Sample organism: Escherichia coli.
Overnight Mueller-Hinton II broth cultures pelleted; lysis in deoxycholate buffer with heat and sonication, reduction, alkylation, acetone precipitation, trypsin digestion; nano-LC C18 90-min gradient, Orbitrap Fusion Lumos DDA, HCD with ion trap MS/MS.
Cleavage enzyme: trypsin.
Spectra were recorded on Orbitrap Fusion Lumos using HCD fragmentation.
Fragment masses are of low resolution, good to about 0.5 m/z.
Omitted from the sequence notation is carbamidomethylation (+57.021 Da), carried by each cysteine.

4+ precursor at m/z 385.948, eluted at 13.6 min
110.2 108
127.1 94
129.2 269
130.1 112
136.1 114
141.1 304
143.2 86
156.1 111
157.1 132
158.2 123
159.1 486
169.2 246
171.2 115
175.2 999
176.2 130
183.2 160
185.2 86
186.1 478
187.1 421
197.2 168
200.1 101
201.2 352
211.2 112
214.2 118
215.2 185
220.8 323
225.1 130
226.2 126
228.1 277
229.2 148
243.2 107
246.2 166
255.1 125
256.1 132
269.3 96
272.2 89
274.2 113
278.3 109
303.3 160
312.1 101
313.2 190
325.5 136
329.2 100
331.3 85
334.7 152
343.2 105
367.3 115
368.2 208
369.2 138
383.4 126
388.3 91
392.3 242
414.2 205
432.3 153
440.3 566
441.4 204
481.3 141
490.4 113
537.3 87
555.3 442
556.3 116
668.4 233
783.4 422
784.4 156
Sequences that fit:
1. DASGTINVDIDHKR, firm
PTMs: none | Calculated monoisotopic mass: 1539.7641 Da | Share of listed intensity explained: 43% | Protein: Protein YgiW (ygiW, P0ADU6) | Location: 80-93 | Measured neutral mass: 1539.763 Da | Order not shown by the fragments: D1-S3, G4-V8, I10-D11
Annotated peaks:
y1	175.2
y2	303.3
y3	440.3
y3++	220.8
y5	668.4
y6	783.4
y6++	392.3
b3	274.2
y1-H2O	157.1
y4-H2O	537.3
b3-H2O	256.1
b4-H2O	313.2
b5-H2O	414.2
a2	159.1
a3	246.2
y4 or y9++	555.3
imm. H	110.2
y3 M+1	441.4
y6 M+1	784.4